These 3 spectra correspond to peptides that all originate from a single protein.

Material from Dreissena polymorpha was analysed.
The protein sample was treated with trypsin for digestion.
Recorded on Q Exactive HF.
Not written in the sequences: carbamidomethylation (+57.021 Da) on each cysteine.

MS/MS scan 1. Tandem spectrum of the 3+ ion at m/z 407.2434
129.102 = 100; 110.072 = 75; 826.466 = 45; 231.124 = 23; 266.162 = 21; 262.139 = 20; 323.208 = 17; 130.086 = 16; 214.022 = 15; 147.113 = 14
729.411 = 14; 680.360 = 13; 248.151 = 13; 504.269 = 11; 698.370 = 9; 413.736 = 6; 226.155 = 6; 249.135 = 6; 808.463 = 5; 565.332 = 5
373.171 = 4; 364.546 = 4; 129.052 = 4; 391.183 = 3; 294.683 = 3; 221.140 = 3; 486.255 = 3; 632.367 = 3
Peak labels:
y1-H2O 129.102
immonium H 110.072
y7 826.466
b2 266.162
y2 262.139
internal KPP 323.208
y1-NH3 130.086
y1 147.113
y6 729.411
internal PPKLED 680.360
b2-H2O 248.151
y4 504.269
y7++ 413.736
internal KP 226.155
b2-NH3 249.135
y7-H2O 808.463
internal PPKLE 565.332
y3-H2O 373.171
y9+++ 364.546
y3 391.183
b5++ 294.683
y4-H2O 486.255
y5 632.367
Possible identities:
1) KHKPPKLEDK: confident, 99%

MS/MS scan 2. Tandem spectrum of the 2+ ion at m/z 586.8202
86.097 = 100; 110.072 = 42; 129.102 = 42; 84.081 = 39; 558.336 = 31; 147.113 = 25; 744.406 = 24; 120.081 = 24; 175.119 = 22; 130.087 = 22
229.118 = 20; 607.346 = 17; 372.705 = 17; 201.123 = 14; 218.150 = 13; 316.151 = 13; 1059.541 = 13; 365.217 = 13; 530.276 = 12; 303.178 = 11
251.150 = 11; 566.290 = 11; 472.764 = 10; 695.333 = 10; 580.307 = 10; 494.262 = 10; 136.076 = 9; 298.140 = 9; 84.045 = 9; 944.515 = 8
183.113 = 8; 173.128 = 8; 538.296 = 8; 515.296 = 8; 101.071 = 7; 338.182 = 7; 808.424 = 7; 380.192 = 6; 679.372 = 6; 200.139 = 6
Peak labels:
immonium L/I 86.097
immonium H 110.072
y1-H2O 129.102
immonium K-NH3 84.081
y1 147.113
y6 744.406
immonium F 120.081
y1-NH3 130.087
b2 229.118
y5 607.346
y6++ 372.705
a2 201.123
y2 218.150
b3 316.151
y9 1059.541
y3 365.217
y9++ 530.276
internal LH 251.150
b5 566.290
y8++ 472.764
y4 494.262
b3-H2O 298.140
immonium E-H2O 84.045
y8 944.515
a5 538.296
internal SLH 338.182
b7 808.424
internal HLE 380.192
b6 679.372
y2-H2O 200.139
Possible identities:
1) IDSLHLEFAK: confident, 99%

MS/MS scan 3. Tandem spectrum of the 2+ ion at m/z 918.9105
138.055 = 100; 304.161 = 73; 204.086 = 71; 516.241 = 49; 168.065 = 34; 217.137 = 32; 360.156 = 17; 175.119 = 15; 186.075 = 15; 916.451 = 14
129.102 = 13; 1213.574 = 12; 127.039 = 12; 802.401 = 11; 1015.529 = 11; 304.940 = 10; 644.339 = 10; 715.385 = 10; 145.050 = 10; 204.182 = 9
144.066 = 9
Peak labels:
y2 304.161
y4 516.241
a2 217.137
b3 360.156
y1 175.119
y8 916.451
y11-CH4SO 1213.574
y7 802.401
y9 1015.529
y5 644.339
y6 715.385
Possible identities:
1) MLDAEDM[+15.9949]VNSAKPDER: confident, 98%

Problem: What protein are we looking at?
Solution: F-actin cross-linking protein (DPMN_090261, A0A9D4KXE1).

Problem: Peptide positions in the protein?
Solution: MLDAEDMVNSAKPDER (220-235), KHKPPKLEDK (321-330), IDSLHLEFAK (506-515).

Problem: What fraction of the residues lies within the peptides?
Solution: Coverage: 36 of 927 residues, 4%.